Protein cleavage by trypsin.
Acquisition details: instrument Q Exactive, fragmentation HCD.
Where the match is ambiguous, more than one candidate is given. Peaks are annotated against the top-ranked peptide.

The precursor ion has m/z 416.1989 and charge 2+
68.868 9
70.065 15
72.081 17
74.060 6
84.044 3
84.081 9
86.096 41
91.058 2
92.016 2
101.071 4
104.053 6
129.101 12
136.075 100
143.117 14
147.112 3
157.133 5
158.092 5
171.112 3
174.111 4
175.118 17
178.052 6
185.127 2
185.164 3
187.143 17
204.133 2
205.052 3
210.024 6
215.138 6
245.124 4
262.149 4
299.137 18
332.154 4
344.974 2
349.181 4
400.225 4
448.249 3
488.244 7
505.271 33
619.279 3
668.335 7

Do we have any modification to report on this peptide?
No, there is none to report.

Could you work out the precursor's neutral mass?
(m/z − 1.00728) × 2 = 830.383 Da.

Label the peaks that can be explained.
72.08 imm(V); 136.08 imm(Y); 158.09 y1-NH3; 175.12 y1; 245.12 y2-NH3; 262.15 y2; 299.14 a2; 332.15 y3-NH3; 349.18 y3; 448.25 y4; 488.24 y5-NH3; 505.27 y5; 668.34 y6

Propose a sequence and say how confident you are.
1. YYGVSSR, probability 0.90

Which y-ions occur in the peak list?
y1, y2, y3, y4, y5 and y6.

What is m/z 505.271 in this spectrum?
The ion at m/z 505.271 is y5, corresponding to the last 5 residues (GVSSR), charge 1+.

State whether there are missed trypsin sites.
No, none.

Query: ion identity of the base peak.
Ion: imm(Y). m/z: 136.075. Corresponds to the immonium ion of tyrosine.